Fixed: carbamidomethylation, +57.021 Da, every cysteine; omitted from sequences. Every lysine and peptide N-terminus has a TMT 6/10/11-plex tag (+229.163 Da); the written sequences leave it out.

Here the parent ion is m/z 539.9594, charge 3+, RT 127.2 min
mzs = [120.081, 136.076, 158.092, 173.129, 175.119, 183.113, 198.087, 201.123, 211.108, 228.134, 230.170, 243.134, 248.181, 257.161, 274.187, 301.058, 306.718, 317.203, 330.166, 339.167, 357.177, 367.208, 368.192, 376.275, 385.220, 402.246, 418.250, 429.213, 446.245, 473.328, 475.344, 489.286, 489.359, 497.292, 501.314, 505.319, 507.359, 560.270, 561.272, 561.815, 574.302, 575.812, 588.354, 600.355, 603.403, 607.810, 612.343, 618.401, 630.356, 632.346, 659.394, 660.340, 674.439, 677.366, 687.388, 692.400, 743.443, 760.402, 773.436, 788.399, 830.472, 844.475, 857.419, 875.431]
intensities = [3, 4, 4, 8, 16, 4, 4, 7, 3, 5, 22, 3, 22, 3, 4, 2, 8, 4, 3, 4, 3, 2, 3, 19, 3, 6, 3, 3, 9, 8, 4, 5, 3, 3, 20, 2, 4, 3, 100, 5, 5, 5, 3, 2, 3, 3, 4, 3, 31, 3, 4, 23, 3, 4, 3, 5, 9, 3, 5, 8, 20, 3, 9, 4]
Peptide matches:
#1 SEDVQSIEVQVR: confident, 99%
Mods: only the fixed ones
Calculated monoisotopic mass: 1616.8573 Da
Intensity explained: 68%
Backbone bonds with an ion: 11 of 11
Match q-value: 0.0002
Protein match: Protein mono-ADP-ribosyltransferase PARP14 (PARP14, Q460N5)
Residues: 439-450
Taxon: Homo sapiens
Measured neutral mass: 1616.856 Da
Assigned peaks: [(158.09, "y(1)-NH3"), (173.13, "int SI-CO"), (175.12, "y(1)"), (183.11, "int SI-H2O"), (201.12, "int SI"), (228.13, "int VQ"), (230.17, "tag ion"), (243.13, "int IE"), (257.16, "y(2)-NH3"), (274.19, "y(2)"), (317.20, "b(1)"), (330.17, "int SIE"), (339.17, "int EVQ-H2O"), (357.18, "int EVQ"), (385.22, "y(3)-NH3"), (402.25, "y(3)"), (418.25, "a(2)"), (446.25, "b(2)"), (501.31, "y(4)"), (561.27, "b(3)"), (612.34, "y(5)-H2O"), (630.36, "y(5)"), (632.35, "a(4)"), (660.34, "b(4)"), (743.44, "y(6)"), (760.40, "a(5)"), (788.40, "b(5)"), (830.47, "y(7)"), (857.42, "b(6)-H2O"), (875.43, "b(6)")]

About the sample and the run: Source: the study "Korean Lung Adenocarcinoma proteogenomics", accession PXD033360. Sample origin: Homo sapiens. The sample: material: lung tissue; clinical group: never-smoker lung adenocarcinoma without EGFR or ALK alteration; extract: tryptic peptides, high-pH reversed-phase fraction, global proteome; fraction: 10. Proteins were digested with trypsin. The peptide ions were fragmented by HCD; the mass spectrometer was Q Exactive.